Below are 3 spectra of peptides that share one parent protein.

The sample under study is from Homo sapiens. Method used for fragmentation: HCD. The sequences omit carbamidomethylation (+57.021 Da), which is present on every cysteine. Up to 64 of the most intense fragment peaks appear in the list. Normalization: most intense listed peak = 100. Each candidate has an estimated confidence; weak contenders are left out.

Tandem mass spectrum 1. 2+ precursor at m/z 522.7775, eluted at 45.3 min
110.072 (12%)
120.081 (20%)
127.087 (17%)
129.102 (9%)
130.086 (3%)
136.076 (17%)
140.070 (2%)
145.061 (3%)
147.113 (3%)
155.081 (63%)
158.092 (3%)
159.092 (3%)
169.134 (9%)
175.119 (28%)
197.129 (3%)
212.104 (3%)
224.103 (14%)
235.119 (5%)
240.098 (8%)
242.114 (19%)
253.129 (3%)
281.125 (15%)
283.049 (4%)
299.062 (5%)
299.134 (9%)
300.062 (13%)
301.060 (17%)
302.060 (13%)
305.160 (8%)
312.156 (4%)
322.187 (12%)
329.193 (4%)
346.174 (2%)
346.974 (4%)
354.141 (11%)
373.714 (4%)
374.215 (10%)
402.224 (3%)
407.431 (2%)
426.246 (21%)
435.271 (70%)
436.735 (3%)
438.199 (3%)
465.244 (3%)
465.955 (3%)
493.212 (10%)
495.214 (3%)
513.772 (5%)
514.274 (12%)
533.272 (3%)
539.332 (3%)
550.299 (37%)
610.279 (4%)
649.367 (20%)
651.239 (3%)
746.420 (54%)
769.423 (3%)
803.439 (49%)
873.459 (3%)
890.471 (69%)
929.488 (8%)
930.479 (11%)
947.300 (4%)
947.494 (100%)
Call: PGSGPVDLFR [0.99]
Annotated peaks: y1 +R 175.12; y2 +F 322.19; y3 +L 435.27; y4 +D 550.30; y5 +V 649.37; y6 +P 746.42; y6 2+ 373.71; y7 +G 803.44; y7 2+ 402.22; y8 +S 890.47; y9 +G 947.49; b2 +PG 155.08; b3 +S 242.11; b4 +G 299.13; b7 +PVD 610.28; y1-NH3 158.09; y2-NH3 305.16; y4-NH3 533.27; y8-H2O 2+ 436.74; y9-H2O 929.49; y9-H2O 2+ 465.24; b3-H2O 224.10; b4-H2O 281.13; a2 127.09; p-H2O 2+ 513.77; int. GS 145.06; int. PV-CO 169.13; int. PV 197.13; int. PVD 312.16; Imm-F 120.08

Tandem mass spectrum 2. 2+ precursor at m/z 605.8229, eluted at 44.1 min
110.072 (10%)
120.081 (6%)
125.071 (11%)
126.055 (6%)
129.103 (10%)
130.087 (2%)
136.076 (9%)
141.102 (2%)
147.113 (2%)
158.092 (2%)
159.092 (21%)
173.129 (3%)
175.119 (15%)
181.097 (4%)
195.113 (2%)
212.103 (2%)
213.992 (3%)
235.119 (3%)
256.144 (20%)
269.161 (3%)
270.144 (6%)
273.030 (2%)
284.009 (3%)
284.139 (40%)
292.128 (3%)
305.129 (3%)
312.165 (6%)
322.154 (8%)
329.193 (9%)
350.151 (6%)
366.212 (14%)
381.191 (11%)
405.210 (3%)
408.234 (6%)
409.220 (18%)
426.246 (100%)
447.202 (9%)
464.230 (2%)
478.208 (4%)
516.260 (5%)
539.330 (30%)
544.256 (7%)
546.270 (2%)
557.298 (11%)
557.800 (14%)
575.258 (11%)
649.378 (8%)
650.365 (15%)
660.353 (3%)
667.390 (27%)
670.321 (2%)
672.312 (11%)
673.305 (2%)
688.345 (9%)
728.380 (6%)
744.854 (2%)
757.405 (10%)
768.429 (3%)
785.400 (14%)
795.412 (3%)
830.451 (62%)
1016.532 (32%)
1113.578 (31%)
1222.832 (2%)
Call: PPWYQLPPGR [0.99]
Annotated peaks: y1 +R 175.12; y3 +PG 329.19; y4 +P 426.25; y5 +L 539.33; y6 +Q 667.39; y7 +Y 830.45; y8 +W 1016.53; y9 +P 1113.58; y9 2+ 557.30; b2 +PP 195.11; b3 +W 381.19; b4 +Y 544.26; b5 +Q 672.31; b6 +L 785.40; y1-NH3 158.09; y3-NH3 312.17; y4-H2O 408.23; y4-NH3 409.22; y6-NH3 650.37; a4 516.26; a6 757.41; int. PW-CO 256.14; int. PW 284.14; int. YQ 292.13; int. WY-CO 322.15; int. WY 350.15; int. YQL 405.21; int. PWY 447.20; int. WYQ 478.21; int. PWYQ 575.26; int. PWYQL 688.35; Imm-Y 136.08; Imm-W 159.09; y9 2+ iso1 557.80

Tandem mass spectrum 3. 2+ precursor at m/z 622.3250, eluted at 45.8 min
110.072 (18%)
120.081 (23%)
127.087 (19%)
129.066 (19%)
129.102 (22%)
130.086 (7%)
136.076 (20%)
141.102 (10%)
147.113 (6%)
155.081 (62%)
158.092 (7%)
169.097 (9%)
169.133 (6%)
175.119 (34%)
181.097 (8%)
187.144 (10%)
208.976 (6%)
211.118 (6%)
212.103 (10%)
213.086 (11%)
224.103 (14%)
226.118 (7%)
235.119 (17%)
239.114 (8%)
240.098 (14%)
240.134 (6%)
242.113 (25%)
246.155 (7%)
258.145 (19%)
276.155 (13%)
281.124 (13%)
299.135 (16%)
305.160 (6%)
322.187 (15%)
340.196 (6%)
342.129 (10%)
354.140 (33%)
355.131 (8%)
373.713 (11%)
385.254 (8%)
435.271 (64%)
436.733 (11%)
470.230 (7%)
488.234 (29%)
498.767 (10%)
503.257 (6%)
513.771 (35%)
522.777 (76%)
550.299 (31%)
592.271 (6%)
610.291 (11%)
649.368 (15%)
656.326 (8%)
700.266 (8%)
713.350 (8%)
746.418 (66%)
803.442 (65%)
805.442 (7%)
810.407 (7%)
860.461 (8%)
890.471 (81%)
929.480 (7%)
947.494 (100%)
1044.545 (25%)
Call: AGAPGSGPVDLFR [0.99]
Annotated peaks: y1 +R 175.12; y2 +F 322.19; y3 +L 435.27; y4 +D 550.30; y5 +V 649.37; y6 +P 746.42; y6 2+ 373.71; y7 +G 803.44; y8 +S 890.47; y9 +G 947.49; y10 +P 1044.55; y10 2+ 522.78; b2 +AG 129.07; y1-NH3 158.09; y2-NH3 305.16; y8-H2O 2+ 436.73; y9-H2O 929.48; y10-H2O 2+ 513.77; int. PG-CO 127.09; int. AP-CO 141.10; int. PG 155.08; int. AP 169.10; int. PGS-H2O 224.10; int. GAP 226.12; int. PGS 242.11; int. PGSG 299.14; Imm-F 120.08

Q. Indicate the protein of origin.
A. Leukocyte receptor cluster member 1 (LENG1, Q96BZ8).

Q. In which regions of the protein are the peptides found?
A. AGAPGSGPVDLFR (68-80), PGSGPVDLFR (71-80), PPWYQLPPGR (128-137).

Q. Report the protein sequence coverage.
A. 23 of the 264 residues, or 9%.